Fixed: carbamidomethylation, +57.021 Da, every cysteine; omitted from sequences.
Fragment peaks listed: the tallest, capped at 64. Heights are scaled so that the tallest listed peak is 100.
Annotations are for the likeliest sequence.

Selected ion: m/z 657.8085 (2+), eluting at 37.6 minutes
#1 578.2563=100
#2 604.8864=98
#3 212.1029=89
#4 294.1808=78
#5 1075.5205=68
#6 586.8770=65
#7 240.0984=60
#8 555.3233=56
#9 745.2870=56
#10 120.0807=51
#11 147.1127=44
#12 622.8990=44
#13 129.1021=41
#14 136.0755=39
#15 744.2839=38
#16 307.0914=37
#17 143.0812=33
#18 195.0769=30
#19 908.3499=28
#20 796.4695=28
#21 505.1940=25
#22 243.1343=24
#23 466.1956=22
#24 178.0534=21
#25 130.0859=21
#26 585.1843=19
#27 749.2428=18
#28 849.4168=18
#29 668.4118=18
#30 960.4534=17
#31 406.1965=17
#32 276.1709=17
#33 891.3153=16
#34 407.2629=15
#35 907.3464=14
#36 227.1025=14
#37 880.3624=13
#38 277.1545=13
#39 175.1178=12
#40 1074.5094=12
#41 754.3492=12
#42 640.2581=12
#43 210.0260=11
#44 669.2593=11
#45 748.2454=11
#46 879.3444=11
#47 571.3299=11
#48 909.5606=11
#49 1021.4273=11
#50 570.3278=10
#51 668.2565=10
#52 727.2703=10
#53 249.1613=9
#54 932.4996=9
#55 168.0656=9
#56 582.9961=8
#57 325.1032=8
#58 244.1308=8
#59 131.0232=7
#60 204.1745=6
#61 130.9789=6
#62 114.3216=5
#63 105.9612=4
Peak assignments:
immonium F: 120.0807
y1-H2O: 129.1021
y1-NH3: 130.0859
immonium Y: 136.0755
b2: 143.0812
y1: 147.1127
a3: 212.1029
b3: 240.0984
y2-H2O: 276.1709
y2-NH3: 277.1545
y2: 294.1808
y3: 407.2629
y4: 570.3278
y9-NH3++: 578.2563
b7-H2O: 727.2703
b7: 745.2870
b8-NH3: 891.3153
b8: 908.3499
b9: 1021.4273
y8: 1075.5205
First choice: AAD[-18.0106]ENFDYLFK (fairly high)
Formula: C62H83N13O19; Precursor error: +7.3 ppm; Share of listed intensity explained: 49%; Bonds covered: 6 of 10; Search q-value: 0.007; Measured neutral mass: 1313.602 Da; Order not fixed by the main ion series: E4-D7

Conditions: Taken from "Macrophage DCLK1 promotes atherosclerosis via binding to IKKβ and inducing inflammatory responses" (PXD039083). Sample origin: Homo sapiens. Sample details: strain: HEK293T; material: cell lysate immunoprecipitate; genotype: Flag-DCLK1 overexpression; extract: co-immunoprecipitation. Peptides were generated by digestion with trypsin. Precursors were fragmented using HCD; instrument: Q Exactive Plus.